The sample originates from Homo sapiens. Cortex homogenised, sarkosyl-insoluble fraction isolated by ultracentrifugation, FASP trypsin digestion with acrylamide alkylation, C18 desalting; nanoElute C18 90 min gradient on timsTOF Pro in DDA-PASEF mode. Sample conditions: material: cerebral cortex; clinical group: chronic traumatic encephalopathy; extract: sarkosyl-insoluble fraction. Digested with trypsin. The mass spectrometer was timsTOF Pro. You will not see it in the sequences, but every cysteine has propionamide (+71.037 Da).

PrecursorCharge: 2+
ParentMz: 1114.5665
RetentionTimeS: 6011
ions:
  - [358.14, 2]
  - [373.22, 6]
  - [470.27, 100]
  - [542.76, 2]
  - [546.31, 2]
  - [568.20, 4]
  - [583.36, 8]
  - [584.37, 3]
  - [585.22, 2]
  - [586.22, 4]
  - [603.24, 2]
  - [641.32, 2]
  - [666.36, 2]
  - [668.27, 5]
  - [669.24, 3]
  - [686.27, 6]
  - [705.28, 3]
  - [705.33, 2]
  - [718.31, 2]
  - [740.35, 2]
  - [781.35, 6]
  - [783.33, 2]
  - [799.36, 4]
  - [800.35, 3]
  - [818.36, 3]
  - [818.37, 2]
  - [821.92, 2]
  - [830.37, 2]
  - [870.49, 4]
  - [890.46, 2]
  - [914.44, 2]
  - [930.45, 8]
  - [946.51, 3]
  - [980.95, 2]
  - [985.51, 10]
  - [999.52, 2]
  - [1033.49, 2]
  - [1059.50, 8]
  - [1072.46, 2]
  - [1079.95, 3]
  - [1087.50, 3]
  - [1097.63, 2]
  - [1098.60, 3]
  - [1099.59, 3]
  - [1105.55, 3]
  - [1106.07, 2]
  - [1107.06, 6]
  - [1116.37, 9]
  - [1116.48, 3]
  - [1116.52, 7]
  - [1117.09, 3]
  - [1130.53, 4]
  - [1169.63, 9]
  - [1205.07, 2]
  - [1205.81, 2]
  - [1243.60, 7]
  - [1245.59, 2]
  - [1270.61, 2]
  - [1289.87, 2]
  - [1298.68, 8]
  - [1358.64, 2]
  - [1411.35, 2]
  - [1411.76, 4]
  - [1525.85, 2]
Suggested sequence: DGNASGTTLLEALDCILPPTR
Confidence in the match: high, 99%
Close rivals: none in contention
Mods: only the fixed ones | Mass error: +1.3 ppm | Bond coverage: 11 of 20 | Residues whose order the peaks leave open: D1-A4, S5-T7, T8-L9, C15-I16, P19-R21
Annotation: 358.14: b4, 373.22: y3, 470.27: y4, 583.36: y5, 585.22: b7-H2O, 586.22: b7-NH3, 603.24: b7, 641.32: y11-NH3^2+, 686.27: b8-H2O, 799.36: b9-H2O, 800.35: b9-NH3, 870.49: y7, 930.45: b10, 985.51: y8, 1059.50: b11, 1098.60: y9, 1105.55: parent-H2O^2+, 1106.07: parent-NH3^2+, 1130.53: b12, 1169.63: y10, 1243.60: b13, 1298.68: y11, 1358.64: b14, 1411.76: y12